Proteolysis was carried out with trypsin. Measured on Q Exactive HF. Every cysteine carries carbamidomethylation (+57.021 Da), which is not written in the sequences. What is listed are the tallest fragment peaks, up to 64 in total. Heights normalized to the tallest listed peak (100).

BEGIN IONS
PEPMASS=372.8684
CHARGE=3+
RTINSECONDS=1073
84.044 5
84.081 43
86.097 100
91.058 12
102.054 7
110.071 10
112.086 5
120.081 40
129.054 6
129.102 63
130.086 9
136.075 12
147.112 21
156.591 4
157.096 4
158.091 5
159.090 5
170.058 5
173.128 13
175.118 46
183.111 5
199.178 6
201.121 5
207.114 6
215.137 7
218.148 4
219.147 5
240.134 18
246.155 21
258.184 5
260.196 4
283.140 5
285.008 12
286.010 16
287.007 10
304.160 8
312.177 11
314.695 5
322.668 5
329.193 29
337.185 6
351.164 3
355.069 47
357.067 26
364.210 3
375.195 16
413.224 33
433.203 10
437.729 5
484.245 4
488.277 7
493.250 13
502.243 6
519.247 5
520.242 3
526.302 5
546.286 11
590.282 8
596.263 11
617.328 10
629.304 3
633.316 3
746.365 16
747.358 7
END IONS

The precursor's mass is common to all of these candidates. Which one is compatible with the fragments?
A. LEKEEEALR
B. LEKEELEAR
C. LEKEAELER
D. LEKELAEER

It's B: LEKEELEAR. Totals of matched b and y ions: 6 for A, 8 for B, 6 for C and 6 for D.

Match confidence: 99%
Peak labels:
86.097	Imm-L/I
175.118	y1
84.081	Imm-K-NH3
246.155	y2
746.365	y6
375.195	y3
493.250	y8-H2O^2
617.328	y5
488.277	y4
102.054	Imm-E
215.137	a2
437.729	y7^2
84.044	Imm-E-H2O
112.086	Imm-R-NH3
158.091	y1-NH3
629.304	b5